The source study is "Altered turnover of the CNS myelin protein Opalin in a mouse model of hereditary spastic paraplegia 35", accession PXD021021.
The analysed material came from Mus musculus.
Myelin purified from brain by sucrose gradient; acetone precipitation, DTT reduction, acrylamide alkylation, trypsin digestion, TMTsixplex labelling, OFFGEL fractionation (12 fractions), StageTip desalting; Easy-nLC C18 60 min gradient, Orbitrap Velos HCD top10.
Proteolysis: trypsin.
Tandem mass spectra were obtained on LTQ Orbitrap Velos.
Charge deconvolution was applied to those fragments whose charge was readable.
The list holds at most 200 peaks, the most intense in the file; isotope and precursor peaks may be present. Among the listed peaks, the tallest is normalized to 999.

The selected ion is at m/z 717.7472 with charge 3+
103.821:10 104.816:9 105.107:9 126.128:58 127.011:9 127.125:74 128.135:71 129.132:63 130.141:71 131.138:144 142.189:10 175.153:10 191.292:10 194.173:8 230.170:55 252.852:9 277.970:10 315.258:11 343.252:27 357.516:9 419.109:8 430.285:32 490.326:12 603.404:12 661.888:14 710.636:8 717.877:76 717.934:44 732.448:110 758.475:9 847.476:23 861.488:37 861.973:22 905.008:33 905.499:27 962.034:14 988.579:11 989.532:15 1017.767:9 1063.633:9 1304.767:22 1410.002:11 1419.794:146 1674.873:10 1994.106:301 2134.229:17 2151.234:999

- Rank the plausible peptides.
  [TMT6plex]-LSPEYK[TMT6plex]QN[Deamidated]EINK[TMT6plex] - near certain

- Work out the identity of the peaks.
  490.326 y2; 603.404 y3; 732.448 y4; 847.476 y5; 861.488 y10(2+); 905.008 y11(2+); 343.252 b1; 430.285 b2; 1304.767 b7; 1419.794 b8; 315.258 a1; 2151.234 prec; 230.170 tag ion; 126.128 tag reporter; 127.125 tag reporter; 128.135 tag reporter; 129.132 tag reporter; 130.141 tag reporter; 131.138 tag reporter

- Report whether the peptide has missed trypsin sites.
  1 missed: after K6.